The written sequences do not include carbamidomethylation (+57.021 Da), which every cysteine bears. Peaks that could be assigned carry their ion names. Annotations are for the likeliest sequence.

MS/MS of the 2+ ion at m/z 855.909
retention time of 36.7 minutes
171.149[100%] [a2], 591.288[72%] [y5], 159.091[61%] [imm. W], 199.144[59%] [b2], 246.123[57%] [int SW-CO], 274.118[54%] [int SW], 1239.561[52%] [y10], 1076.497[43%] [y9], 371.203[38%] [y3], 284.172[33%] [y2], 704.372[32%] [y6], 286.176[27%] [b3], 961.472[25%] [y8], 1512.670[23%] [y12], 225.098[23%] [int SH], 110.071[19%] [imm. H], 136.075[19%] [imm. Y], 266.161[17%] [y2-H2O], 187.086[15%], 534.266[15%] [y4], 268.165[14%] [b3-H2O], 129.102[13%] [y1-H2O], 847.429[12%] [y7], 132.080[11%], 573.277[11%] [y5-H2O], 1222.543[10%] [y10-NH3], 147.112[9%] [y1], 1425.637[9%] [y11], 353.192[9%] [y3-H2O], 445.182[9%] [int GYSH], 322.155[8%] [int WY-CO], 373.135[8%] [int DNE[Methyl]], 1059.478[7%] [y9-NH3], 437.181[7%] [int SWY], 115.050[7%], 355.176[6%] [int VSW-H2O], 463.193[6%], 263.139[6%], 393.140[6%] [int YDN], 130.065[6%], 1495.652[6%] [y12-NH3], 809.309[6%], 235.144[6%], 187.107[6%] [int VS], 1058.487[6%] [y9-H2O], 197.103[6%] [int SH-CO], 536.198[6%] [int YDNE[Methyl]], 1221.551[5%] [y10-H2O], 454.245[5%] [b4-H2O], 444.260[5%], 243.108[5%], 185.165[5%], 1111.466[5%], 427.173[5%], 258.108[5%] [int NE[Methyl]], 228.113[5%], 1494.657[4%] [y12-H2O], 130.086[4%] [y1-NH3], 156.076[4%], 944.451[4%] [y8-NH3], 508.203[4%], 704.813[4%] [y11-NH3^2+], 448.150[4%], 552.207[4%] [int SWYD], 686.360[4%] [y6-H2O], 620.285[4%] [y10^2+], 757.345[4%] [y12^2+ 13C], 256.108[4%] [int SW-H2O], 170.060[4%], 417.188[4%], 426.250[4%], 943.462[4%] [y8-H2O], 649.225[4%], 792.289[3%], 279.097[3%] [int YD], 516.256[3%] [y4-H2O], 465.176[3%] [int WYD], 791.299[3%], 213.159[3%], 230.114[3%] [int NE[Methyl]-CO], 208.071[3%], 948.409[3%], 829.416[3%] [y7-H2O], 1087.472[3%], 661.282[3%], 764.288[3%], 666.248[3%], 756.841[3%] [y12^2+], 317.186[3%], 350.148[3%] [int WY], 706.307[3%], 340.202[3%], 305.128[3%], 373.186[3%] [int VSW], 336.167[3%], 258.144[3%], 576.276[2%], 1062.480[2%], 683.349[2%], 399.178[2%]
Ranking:
1. VVSWYDNE[Methyl]IGYSHK 0.90
Modified residues: methylation on E8
Molecular formula: C79H111N19O24
Explained intensity: 85%
Bond coverage: 12 of 13
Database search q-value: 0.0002
Observed mass: 1709.803 Da
Order not fixed by the main ion series: none

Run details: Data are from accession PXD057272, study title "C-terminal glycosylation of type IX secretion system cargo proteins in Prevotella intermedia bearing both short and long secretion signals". Biological source: Prevotella intermedia ATCC 25611 = DSM 20706. The sample: strain: ATCC 25611; medium: brain-heart infusion and tryptic soy broth with hemin, vitamin K and cysteine; time: 24 h growth. Digestion was done with trypsin. MS/MS acquired on Orbitrap Fusion Lumos.